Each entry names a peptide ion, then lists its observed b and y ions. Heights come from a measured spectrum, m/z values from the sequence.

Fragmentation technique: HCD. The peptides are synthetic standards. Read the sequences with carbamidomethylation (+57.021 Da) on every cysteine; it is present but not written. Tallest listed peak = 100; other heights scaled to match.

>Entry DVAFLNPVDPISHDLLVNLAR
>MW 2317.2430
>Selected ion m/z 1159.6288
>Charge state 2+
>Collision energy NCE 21
MZ | Relative intensity | annotation
:-: | :-: | :-:
175.119 | 12 | y1
246.156 | 5 | y2
286.140 | 15 | b3
359.240 | 7 | y3
433.208 | 35 | b4
473.283 | 17 | y4
546.292 | 26 | b5
572.352 | 9 | y5
660.335 | 49 | b6
685.436 | 7 | y6
757.388 | 6 | b7
798.520 | 17 | y7
829.965 | 52 | y15²⁺
856.456 | 10 | b8
886.986 | 37 | y16²⁺
913.547 | 9 | y8
943.528 | 16 | y17²⁺
971.483 | 53 | b9
1017.063 | 19 | y18²⁺
1050.605 | 8 | y9
1052.581 | 8 | y19²⁺
1102.115 | 25 | y20²⁺
1137.637 | 25 | y10
1181.620 | 10 | b11
1347.774 | 100 | y12
1462.801 | 21 | y13
1520.738 | 11 | b14
1658.922 | 52 | y15
1772.965 | 14 | y16
$$$$

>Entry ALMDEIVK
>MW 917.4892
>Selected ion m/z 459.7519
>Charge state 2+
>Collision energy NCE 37
MZ | Relative intensity | annotation
:-: | :-: | :-:
147.113 | 88 | y1
185.128 | 59 | b2
246.181 | 87 | y2
359.265 | 27 | y3
488.308 | 33 | y4
603.335 | 61 | y5
734.375 | 100 | y6
847.459 | 6 | y7
$$$$

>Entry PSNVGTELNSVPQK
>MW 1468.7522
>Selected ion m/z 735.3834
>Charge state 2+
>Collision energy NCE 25
MZ | Relative intensity | annotation
:-: | :-: | :-:
147.113 | 8 | y1
185.092 | 11 | b2
299.135 | 28 | b3
372.224 | 100 | y3
398.203 | 29 | b4
471.293 | 5 | y4
556.273 | 3 | b6
643.341 | 5 | y12²⁺
672.367 | 9 | y6
685.315 | 10 | b7
785.452 | 7 | y7
912.442 | 6 | b9
914.494 | 12 | y8
1015.542 | 11 | y9
1072.563 | 48 | y10
1098.543 | 18 | b11
1171.632 | 8 | y11
1285.675 | 8 | y12
1372.707 | 4 | y13
$$$$

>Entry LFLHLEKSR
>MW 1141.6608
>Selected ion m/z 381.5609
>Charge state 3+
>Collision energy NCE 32
MZ | Relative intensity | annotation
:-: | :-: | :-:
175.119 | 7 | y1
261.160 | 4 | b2
262.151 | 5 | y2
316.690 | 2 | y5²⁺
385.219 | 100 | y6²⁺
390.246 | 16 | y3
441.761 | 20 | y7²⁺
511.303 | 2 | b4
515.296 | 15 | y8²⁺
519.289 | 42 | y4
632.373 | 82 | y5
769.432 | 27 | y6
882.516 | 1 | y7
$$$$

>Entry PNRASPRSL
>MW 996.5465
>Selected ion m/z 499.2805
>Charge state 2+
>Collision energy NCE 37
MZ | Relative intensity | annotation
:-: | :-: | :-:
132.102 | 26 | y1
212.103 | 34 | b2
219.134 | 36 | y2
263.640 | 16 | b5²⁺
312.167 | 8 | b6²⁺
368.204 | 46 | b3
390.217 | 100 | b7²⁺
393.733 | 17 | y7²⁺
433.733 | 42 | b8²⁺
439.241 | 11 | b4
450.754 | 27 | y8²⁺
472.288 | 45 | y4
526.273 | 90 | b5
559.320 | 59 | y5
623.326 | 9 | b6
630.357 | 96 | y6
779.427 | 8 | b7
866.459 | 20 | b8
$$$$

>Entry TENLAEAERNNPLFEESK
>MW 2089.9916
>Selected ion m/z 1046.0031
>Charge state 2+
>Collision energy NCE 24
MZ | Relative intensity | annotation
:-: | :-: | :-:
234.145 | 60 | y2
363.187 | 48 | y3
492.230 | 55 | y4
639.298 | 59 | y5
800.392 | 23 | b14²⁺
849.435 | 74 | y7
864.913 | 21 | b15²⁺
929.434 | 25 | b16²⁺
930.958 | 93 | y16²⁺
972.950 | 27 | b17²⁺
995.479 | 20 | y17²⁺
1014.485 | 23 | b9
1128.528 | 20 | b10
1233.622 | 21 | y10
1242.571 | 100 | b11
1433.702 | 25 | y12
1452.708 | 47 | b13
1562.745 | 16 | y13
1599.776 | 75 | b14
1728.819 | 40 | b15
1857.861 | 37 | b16
$$$$

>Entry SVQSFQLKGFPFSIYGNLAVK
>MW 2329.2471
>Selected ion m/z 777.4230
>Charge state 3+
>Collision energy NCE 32
MZ | Relative intensity | annotation
:-: | :-: | :-:
147.113 | 20 | y1
159.113 | 100 | y3²⁺
187.108 | 35 | b2
246.181 | 12 | y2
315.166 | 21 | b3
317.218 | 14 | y3
382.719 | 6 | y7²⁺
402.198 | 8 | b4
544.345 | 10 | y5
601.367 | 49 | y6
604.837 | 21 | y11²⁺
610.327 | 5 | b11²⁺
678.372 | 5 | y12²⁺
727.377 | 5 | b13²⁺
764.430 | 87 | y7
770.930 | 14 | y14²⁺
790.409 | 8 | b7
827.472 | 7 | y15²⁺
877.514 | 30 | y8
891.501 | 7 | y16²⁺
918.504 | 5 | b8
964.546 | 55 | y9
965.035 | 10 | y17²⁺
975.526 | 15 | b9
1008.551 | 22 | y18²⁺
1072.581 | 17 | y19²⁺
1111.615 | 16 | y10
1122.594 | 36 | b10
1208.667 | 35 | y11
1412.757 | 16 | y13
$$$$

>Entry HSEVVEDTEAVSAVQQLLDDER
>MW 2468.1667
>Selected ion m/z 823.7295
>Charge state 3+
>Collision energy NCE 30
MZ | Relative intensity | annotation
:-: | :-: | :-:
175.119 | 42 | y1
304.162 | 72 | y2
419.188 | 37 | y3
449.201 | 18 | b8²⁺
508.754 | 14 | y8²⁺
513.722 | 52 | b9²⁺
534.215 | 68 | y4
549.241 | 88 | b10²⁺
552.278 | 35 | b5
598.775 | 42 | b11²⁺
642.291 | 24 | b12²⁺
647.299 | 88 | y5
681.320 | 22 | b6
727.344 | 18 | b14²⁺
760.384 | 68 | y6
796.347 | 27 | b7
888.442 | 80 | y7
1016.501 | 95 | y8
1026.438 | 53 | b9
1097.475 | 100 | b10
1115.569 | 83 | y9
1186.606 | 55 | y10
1196.543 | 42 | b11
1273.638 | 92 | y11
1453.681 | 20 | b14
$$$$

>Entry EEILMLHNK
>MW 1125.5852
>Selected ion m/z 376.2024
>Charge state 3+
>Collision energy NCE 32
MZ | Relative intensity | annotation
:-: | :-: | :-:
147.113 | 9 | y1
199.611 | 6 | y3²⁺
256.153 | 11 | y4²⁺
259.092 | 11 | b2
261.156 | 65 | y2
321.673 | 29 | y5²⁺
372.177 | 3 | b3
378.215 | 25 | y6²⁺
398.215 | 100 | y3
434.757 | 3 | y7²⁺
511.299 | 97 | y4
642.339 | 100 | y5
755.423 | 32 | y6
$$$$

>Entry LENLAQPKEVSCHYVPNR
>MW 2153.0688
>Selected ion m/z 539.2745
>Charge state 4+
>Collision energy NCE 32
MZ | Relative intensity | annotation
:-: | :-: | :-:
175.119 | 9 | y1
243.134 | 40 | b2
357.177 | 18 | b3
386.215 | 45 | y3
393.206 | 14 | y6²⁺
470.261 | 2 | b4
473.222 | 5 | y7²⁺
485.283 | 32 | y4
495.914 | 12 | y12³⁺
516.738 | 6 | y8²⁺
538.600 | 1 | y13³⁺
541.298 | 5 | b5
557.272 | 2 | b14³⁺
562.279 | 23 | y14³⁺
566.272 | 14 | y9²⁺
599.974 | 20 | y15³⁺
630.793 | 10 | y10²⁺
637.988 | 65 | y16³⁺
648.346 | 43 | y5
681.002 | 32 | y17³⁺
694.841 | 11 | y11²⁺
743.367 | 100 | y12²⁺
785.405 | 11 | y6
807.396 | 8 | y13²⁺
835.404 | 2 | b14²⁺
842.915 | 27 | y14²⁺
899.457 | 3 | y15²⁺
945.436 | 3 | y7
1032.468 | 7 | y8
1131.536 | 5 | y9
1260.579 | 4 | y10
1485.727 | 2 | y12
$$$$

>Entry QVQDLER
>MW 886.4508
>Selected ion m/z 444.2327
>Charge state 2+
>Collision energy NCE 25
MZ | Relative intensity | annotation
:-: | :-: | :-:
175.119 | 31 | y1
228.134 | 21 | b2
304.162 | 45 | y2
330.669 | 32 | y5²⁺
380.203 | 4 | y6²⁺
417.246 | 34 | y3
532.273 | 99 | y4
660.331 | 100 | y5
759.400 | 10 | y6
$$$$

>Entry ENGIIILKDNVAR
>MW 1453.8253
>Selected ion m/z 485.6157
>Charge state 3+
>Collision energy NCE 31
MZ | Relative intensity | annotation
:-: | :-: | :-:
175.119 | 10 | y1
244.093 | 4 | b2
246.156 | 7 | y2
301.114 | 5 | b3
345.224 | 4 | y3
351.698 | 38 | y6²⁺
408.240 | 65 | y7²⁺
414.198 | 1 | b4
459.267 | 18 | y4
464.782 | 66 | y8²⁺
521.324 | 100 | y9²⁺
527.282 | 1 | b5
574.294 | 56 | y5
577.866 | 6 | y10²⁺
606.377 | 27 | y11²⁺
663.399 | 5 | y12²⁺
702.389 | 52 | y6
815.473 | 50 | y7
928.557 | 11 | y8
1041.641 | 4 | y9
$$$$